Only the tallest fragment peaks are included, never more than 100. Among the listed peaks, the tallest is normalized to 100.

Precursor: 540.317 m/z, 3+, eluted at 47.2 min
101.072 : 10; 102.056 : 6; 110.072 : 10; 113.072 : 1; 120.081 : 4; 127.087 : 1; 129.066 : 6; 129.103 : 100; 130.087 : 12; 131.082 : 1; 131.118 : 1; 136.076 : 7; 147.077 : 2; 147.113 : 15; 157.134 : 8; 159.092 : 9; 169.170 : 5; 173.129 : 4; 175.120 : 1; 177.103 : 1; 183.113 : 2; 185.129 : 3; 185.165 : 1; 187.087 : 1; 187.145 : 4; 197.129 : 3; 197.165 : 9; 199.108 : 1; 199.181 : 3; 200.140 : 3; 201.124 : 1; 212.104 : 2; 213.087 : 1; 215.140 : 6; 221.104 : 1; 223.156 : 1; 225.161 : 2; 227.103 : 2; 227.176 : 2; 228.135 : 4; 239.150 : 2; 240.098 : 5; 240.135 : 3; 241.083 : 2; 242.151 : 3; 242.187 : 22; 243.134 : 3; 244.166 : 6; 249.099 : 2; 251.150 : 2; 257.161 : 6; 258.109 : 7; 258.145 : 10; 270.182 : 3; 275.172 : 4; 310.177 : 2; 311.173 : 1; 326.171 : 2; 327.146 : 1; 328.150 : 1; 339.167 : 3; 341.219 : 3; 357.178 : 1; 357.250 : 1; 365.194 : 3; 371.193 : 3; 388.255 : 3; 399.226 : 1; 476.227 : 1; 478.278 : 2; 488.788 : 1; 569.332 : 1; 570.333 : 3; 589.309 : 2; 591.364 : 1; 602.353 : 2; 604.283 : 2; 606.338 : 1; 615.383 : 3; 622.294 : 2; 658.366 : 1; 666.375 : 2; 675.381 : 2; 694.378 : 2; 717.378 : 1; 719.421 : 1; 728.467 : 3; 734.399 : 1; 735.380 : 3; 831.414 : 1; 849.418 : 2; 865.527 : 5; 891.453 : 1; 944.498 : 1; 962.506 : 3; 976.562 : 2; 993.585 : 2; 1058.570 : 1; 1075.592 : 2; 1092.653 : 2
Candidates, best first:
- [Carbamidomethyl]-VIEQVQHINLLQK, probability 0.75
Fragment matches:
immonium Q 101.072
immonium E 102.056
immonium H 110.072
a1 129.103
y1-NH3 130.087
y1 147.113
LL-CO internal 199.181
QV-CO internal 200.140
IE-CO internal 215.140
HI-CO internal 223.156
LL internal 227.176
QV internal 228.135
EQ-H2O internal 240.098
LQ internal 242.151
a2 242.187
IE internal 243.134
HI internal 251.150
y2-H2O 257.161
EQ internal 258.109
y2-NH3 258.145
b2 270.182
y2 275.172
EQV-H2O internal 339.167
INL internal 341.219
EQV internal 357.178
VQH internal 365.194
IEQ internal 371.193
y3 388.255
b3 399.226
VQHI internal 478.278
y8-NH3 2+ 488.788
y10-NH3 2+ 602.353
y5 615.383
y11-H2O 2+ 666.375
y11 2+ 675.381
y6 728.467
y7 865.527
y8-NH3 976.562
y8 993.585
y9 1092.653

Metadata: Sample organism: Equus caballus. Sample conditions: material: synovial fluid; extract: ProteoMiner depleted. The digesting enzyme was trypsin. Mass spectrometer used: Q Exactive.